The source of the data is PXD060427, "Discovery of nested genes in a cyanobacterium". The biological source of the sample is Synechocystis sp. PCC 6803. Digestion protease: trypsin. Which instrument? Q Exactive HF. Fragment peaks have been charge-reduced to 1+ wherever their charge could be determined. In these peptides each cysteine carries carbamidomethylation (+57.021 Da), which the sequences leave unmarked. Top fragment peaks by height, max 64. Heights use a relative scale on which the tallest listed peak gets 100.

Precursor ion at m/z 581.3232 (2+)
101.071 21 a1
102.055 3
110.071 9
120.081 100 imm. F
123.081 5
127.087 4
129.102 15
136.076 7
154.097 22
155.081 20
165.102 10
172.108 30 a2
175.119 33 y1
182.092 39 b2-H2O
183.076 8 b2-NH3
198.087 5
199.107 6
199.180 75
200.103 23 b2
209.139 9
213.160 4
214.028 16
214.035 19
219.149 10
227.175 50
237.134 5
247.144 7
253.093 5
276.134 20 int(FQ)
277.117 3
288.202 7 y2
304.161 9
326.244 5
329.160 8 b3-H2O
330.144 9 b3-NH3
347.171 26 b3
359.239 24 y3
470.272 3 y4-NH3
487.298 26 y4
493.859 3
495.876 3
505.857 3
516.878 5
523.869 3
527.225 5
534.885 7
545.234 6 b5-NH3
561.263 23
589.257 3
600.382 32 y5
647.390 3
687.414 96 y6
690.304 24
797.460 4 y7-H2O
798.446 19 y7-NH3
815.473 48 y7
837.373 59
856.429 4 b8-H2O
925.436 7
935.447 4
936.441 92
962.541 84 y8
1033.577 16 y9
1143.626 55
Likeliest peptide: QAFQSLQALR 99%
Theoretical neutral mass: 1160.6302 Da | Precursor error: +1.4 ppm | Share of listed intensity explained: 52% | Bonds covered: 9 of 9 | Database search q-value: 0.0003 | Protein's organism: Synechocystis sp. | Observed mass: 1160.632 Da | Residues whose order the peaks leave open: none